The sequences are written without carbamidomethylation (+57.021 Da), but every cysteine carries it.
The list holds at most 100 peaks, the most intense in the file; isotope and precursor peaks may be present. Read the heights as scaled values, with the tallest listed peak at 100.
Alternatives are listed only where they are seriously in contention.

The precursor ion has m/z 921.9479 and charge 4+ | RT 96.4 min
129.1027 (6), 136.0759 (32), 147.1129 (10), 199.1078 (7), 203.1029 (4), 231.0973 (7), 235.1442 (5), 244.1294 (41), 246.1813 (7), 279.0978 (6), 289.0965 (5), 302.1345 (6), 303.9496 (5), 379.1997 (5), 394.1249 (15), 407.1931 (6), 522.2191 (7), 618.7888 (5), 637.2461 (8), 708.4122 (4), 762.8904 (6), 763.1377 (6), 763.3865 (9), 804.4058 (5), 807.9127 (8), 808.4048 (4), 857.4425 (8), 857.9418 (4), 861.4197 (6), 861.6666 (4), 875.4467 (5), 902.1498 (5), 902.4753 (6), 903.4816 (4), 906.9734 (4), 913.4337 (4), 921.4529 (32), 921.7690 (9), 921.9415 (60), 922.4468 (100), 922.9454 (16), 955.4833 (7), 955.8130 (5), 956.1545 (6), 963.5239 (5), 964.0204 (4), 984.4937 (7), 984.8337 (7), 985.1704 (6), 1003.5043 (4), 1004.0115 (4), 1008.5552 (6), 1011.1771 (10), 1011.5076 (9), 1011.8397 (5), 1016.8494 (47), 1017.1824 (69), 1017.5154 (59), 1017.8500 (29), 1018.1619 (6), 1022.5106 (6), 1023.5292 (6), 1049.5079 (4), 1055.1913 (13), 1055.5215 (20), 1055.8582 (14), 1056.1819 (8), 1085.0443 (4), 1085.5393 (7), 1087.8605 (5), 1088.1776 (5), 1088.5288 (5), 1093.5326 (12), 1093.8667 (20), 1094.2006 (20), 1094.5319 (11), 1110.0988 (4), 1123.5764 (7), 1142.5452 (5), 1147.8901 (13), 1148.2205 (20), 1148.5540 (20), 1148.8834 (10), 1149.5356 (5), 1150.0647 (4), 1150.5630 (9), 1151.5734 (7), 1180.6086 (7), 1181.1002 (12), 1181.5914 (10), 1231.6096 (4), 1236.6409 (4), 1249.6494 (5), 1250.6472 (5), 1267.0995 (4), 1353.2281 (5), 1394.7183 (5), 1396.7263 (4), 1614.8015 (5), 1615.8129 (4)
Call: SGVYDDPSCTGNVNHGVLVVGYGTLDGKDYWLVK
P(correct): 99%
Mods: only the fixed ones
Calculated mass: 3683.7566 Da
Bonds covered: 18 of 33
Protein's organism: Mus musculus
Stretches of unproven order: S1-V3, T10-N14, H15-V17, G21-Y22, G23-L25, G27-D29, Y30-L32
Interpreted peaks: y1 (147.1129) | y2 (246.1813) | y5 (708.4122) | y8 (1008.5552) | y9 (1123.5764) | y12 (1394.7183) | y14 (1614.8015) | y14^2+ (807.9127) | y15^2+ (857.4425) | y16^2+ (906.9734) | y17^2+ (963.5239) | y20^2+ (1110.0988) | y25^3+ (902.1498) | y26^3+ (955.4833) | y27^3+ (984.4937) | y28^3+ (1016.8494) | y29^3+ (1055.1913) | y30^3+ (1093.5326) | y31^3+ (1147.8901) | b3 (244.1294) | b4 (407.1931) | b5 (522.2191) | b6 (637.2461) | y1-H2O (129.1027) | a4 (379.1997) | precursor^4+ (921.9415) | int. YD (279.0978) | int. YDD (394.1249) | imm. Y (136.0759) | y15^2+ M+1 (857.9418) | y26^3+ M+1 (955.8130) | y26^3+ M+2 (956.1545) | y17^2+ M+1 (964.0204) | y27^3+ M+1 (984.8337) | y27^3+ M+2 (985.1704) | y28^3+ M+1 (1017.1824) | y28^3+ M+2 (1017.5154) | y28^3+ M+3 (1017.8500) | y29^3+ M+1 (1055.5215) | y29^3+ M+2 (1055.8582) | y30^3+ M+1 (1093.8667) | y30^3+ M+2 (1094.2006) | y30^3+ M+3 (1094.5319) | y31^3+ M+1 (1148.2205) | y31^3+ M+2 (1148.5540) | y31^3+ M+3 (1148.8834) | y14 M+1 (1615.8129)
Further peaks fit a co-eluting peptide: STGEAFVQFASQEIAEK, charge 2, m/z 921.45; its peaks: y7 (804.4058) | y8 (875.4467) | y9 (1022.5106) | y11 (1249.6494)

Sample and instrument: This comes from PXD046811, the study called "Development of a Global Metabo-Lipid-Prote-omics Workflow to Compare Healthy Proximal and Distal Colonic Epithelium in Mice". Sample organism: Mus musculus. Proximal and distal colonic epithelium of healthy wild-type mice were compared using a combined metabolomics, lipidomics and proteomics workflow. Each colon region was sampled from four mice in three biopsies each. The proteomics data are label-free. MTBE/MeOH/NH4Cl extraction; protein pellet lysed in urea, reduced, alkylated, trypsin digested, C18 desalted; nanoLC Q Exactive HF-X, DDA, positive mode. Experimental condition: genotype: wild type; health: healthy. Protease for the digest: trypsin. Data were collected with HCD fragmentation on Q Exactive HF-X.